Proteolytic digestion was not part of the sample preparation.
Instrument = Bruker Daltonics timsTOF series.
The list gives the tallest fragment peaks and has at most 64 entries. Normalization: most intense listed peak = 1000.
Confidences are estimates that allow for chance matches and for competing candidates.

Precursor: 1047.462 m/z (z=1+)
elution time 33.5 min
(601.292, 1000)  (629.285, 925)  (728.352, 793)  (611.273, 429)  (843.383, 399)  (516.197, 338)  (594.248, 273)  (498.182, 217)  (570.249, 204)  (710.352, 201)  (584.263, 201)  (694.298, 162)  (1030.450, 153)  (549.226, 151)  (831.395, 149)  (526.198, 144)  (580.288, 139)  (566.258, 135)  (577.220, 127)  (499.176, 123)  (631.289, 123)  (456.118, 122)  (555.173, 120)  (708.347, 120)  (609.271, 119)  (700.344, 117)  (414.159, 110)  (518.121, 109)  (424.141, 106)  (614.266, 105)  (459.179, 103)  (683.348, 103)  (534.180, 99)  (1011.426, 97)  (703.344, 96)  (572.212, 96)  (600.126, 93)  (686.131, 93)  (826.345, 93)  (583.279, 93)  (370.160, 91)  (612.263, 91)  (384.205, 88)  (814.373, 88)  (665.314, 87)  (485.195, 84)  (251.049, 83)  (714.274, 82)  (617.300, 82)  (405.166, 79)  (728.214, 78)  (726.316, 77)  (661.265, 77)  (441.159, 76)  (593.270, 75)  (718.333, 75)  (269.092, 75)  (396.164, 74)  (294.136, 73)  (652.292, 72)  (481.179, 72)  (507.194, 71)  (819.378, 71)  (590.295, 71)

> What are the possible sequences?
SEQNGIVDW (prob. 99%)

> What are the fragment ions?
{"a6": 601.292, "b6": 629.285, "b7": 728.352, "b6-H2O": 611.273, "b8": 843.383, "b5": 516.197, "b5-H2O": 498.182, "b7-H2O": 710.352, "parent-NH3": 1030.450, "y7": 831.395, "b5-NH3": 499.176, "b4": 459.179, "y6": 703.344, "b8-NH3": 826.345, "b6-NH3": 612.263, "y7-NH3": 814.373}

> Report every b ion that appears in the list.
b4, b5, b6, b7 and b8.

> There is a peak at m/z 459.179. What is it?
m/z 459.179 is labelled b4, which refers to the first 4 residues (SEQN), charge 1+.

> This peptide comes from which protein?
Zinc finger CCHC domain-containing protein 2 (ZCCHC2, Q9C0B9), residues 534 to 542.